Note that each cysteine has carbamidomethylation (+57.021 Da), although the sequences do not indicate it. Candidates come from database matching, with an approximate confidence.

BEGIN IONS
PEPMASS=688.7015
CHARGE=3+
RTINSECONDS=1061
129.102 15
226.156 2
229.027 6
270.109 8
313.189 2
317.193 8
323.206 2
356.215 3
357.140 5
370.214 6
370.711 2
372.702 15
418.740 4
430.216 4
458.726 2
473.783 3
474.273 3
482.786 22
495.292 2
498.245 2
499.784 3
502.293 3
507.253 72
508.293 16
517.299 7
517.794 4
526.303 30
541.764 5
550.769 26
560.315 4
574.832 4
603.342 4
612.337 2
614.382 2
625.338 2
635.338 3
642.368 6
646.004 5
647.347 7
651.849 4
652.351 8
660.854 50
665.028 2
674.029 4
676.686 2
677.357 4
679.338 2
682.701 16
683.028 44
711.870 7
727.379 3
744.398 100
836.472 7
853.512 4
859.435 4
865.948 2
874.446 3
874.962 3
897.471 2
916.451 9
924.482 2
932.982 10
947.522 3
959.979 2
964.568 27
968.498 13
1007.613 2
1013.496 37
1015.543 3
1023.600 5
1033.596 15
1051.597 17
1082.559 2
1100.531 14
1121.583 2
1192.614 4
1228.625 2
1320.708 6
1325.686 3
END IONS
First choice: KAANRTPPKSPGDPSKDRAA
Match confidence: 0.99
Mass error: -2.2 ppm
Bonds covered: 14 of 19
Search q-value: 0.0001
Neutral mass: 2063.083 Da
Residues the ladder does not order: N4-T6, K16-D17, R18-A20
Matched peaks: 226.16 is internal PK | 270.11 is internal PGD | 313.19 is internal PKS | 317.19 is y3 | 323.21 is internal PPK | 357.14 is internal SPGD | 370.21 is b7++ | 372.70 is y7++ | 418.74 is b8++ | 430.22 is y8++ | 458.73 is y9++ | 473.78 is b9-H2O++ | 474.27 is b9-NH3++ | 482.79 is b9++ | 498.25 is y10-H2O++ | 507.25 is y10++ | 517.30 is b10-H2O++ | 517.79 is b10-NH3++ | 526.30 is b10++ | 541.76 is y11-H2O++ | 550.77 is y11++ | 560.32 is y5 | 574.83 is b11++ | 603.34 is b12++ | 625.34 is b6-NH3 | 642.37 is b6 | 646.00 is y19+++ | 647.35 is y6 | 651.85 is b13-H2O++ | 660.85 is b13++ | 682.70 is p-H2O+++ | 683.03 is p-NH3+++ | 711.87 is y14++ | 727.38 is y7-NH3 | 744.40 is y7 | 836.47 is b8 | 865.95 is b17-NH3++ | 897.47 is y17++ | 916.45 is y9 | 932.98 is y18++ | 964.57 is b9 | 968.50 is y19++ | 1013.50 is y10 | 1023.60 is a10 | 1033.60 is b10-H2O | 1051.60 is b10 | 1100.53 is y11 | 1228.63 is y12 | 1320.71 is b13 | 1325.69 is y13

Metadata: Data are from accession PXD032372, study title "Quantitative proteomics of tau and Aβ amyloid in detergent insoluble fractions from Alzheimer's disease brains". Organism(s): Homo sapiens. Proteolysis was carried out with Lys-N. The spectra come from Orbitrap Eclipse, and fragmentation was by HCD.